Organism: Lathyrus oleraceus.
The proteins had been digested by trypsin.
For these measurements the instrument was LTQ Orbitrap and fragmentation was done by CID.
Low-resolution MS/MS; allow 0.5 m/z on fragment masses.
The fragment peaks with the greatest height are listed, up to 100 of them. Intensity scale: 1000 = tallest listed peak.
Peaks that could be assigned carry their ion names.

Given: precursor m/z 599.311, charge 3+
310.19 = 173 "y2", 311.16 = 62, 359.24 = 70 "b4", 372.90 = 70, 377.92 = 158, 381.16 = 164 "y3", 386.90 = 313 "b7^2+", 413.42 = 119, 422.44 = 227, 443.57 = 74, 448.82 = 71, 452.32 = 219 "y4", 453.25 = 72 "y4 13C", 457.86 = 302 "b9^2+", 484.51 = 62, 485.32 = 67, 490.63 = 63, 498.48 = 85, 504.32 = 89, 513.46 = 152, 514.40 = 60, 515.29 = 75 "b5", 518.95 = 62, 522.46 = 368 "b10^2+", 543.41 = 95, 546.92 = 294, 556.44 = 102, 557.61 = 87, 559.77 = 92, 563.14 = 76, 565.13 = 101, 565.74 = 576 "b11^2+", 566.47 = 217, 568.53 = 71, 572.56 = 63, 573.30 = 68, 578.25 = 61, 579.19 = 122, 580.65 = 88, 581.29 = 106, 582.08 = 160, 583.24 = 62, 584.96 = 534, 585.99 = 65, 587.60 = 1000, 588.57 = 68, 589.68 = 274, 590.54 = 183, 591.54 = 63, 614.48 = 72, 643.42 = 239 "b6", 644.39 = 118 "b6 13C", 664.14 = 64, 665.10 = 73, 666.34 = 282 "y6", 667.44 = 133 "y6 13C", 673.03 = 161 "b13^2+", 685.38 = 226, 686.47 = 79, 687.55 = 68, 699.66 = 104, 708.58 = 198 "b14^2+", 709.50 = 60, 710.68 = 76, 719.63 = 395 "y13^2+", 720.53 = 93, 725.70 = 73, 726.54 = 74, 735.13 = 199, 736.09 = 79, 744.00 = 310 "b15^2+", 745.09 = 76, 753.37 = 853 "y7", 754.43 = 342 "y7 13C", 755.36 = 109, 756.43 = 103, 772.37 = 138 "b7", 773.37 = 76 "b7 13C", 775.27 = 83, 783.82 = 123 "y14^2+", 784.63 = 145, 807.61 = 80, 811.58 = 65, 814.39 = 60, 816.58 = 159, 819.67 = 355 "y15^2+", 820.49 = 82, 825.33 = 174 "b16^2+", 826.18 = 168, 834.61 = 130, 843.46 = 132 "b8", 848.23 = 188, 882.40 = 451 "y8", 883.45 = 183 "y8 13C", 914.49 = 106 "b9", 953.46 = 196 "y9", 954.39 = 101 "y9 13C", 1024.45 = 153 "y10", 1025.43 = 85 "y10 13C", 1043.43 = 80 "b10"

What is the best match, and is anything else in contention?
TGAERKEAAESTLAAYK
ID confidence: 99%

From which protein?
14-3-3 domain-containing protein (KIW84_051690, A0A9D4WQ46, Pisum sativum), residues 143 to 159 (shared; other genes: 1).